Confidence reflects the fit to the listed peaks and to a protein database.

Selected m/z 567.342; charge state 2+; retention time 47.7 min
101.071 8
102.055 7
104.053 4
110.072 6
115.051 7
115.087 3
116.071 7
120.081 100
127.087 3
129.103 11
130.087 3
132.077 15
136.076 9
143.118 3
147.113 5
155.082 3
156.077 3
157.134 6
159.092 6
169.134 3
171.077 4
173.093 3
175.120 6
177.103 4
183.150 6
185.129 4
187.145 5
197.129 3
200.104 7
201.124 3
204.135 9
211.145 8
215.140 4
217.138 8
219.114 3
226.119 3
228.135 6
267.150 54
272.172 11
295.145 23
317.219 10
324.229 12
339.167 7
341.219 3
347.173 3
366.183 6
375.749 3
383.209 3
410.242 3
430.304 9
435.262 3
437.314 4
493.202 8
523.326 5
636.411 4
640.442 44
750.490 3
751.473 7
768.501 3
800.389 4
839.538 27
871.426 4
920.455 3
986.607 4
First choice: FFAQPILLGK
Match probability: 0.99
Also possible: -
Modified residues: none
Elemental formula: C57H88N12O12
Share of listed intensity explained: 66%
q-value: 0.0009
Observed mass: 1132.669 Da
Peptide ends: one end was not made by the enzyme
Residues whose order the peaks leave open: P5-I6
Assigned peaks:
101.071  Q immonium
120.081  F immonium
129.103  y1-H2O
130.087  y1-NH3
147.113  y1
183.150  PI-CO internal
200.104  AQ internal
204.135  y2
211.145  PI internal
219.114  FA internal
226.119  QP internal
267.150  a2
295.145  b2
317.219  y3
324.229  PIL internal
347.173  FAQ internal
366.183  b3
410.242  AQPI internal
430.304  y4
437.314  PILL internal
640.442  y6
751.473  y7-NH3
768.501  y7
839.538  y8
986.607  y9

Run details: Digestion: trypsin. Mass spectrometer Orbitrap Exploris 480, fragmentation HCD.